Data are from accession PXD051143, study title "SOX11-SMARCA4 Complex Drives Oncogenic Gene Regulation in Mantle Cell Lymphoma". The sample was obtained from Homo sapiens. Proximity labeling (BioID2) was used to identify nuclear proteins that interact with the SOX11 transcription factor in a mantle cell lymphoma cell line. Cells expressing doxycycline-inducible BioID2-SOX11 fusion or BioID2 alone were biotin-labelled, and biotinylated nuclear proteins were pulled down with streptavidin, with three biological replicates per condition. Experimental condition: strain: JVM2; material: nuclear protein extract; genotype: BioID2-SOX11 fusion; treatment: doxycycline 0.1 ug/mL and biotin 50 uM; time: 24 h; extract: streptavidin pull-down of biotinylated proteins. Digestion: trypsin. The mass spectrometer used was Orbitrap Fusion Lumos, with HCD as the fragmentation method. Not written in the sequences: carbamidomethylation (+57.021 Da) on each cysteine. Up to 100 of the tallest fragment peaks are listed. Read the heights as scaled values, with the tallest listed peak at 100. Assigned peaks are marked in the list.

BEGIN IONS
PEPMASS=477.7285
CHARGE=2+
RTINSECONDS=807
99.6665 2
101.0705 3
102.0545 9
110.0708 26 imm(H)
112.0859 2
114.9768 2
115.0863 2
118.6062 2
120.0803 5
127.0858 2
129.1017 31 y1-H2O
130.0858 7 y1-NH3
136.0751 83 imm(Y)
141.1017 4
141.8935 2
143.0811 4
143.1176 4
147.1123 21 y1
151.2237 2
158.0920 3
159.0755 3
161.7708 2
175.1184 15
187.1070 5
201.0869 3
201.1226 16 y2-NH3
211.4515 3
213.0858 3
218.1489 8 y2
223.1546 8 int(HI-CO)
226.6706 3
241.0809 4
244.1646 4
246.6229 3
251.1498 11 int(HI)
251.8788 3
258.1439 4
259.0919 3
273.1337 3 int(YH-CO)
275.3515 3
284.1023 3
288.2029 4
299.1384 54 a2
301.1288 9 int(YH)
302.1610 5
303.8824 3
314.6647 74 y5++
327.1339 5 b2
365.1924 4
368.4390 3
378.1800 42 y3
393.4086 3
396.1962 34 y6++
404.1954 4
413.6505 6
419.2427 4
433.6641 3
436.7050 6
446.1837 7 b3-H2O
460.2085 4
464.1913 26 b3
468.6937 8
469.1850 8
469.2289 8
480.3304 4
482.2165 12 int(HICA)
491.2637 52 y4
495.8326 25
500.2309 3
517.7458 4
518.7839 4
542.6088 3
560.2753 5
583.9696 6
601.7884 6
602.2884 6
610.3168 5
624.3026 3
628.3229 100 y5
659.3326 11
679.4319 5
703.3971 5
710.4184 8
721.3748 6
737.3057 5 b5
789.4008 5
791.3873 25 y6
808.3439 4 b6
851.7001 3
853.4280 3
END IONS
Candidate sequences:
1) YYHICAK (prob. 0.99)
Elemental formula: C44H63N11O11S
Monoisotopic mass: 953.4429 Da
Intensity explained: 68%
Bond coverage: 6 of 6
From protein: DNA methyltransferase 1-associated protein 1 (DMAP1, Q9NPF5)
Location: 195-201
Taxon: Homo sapiens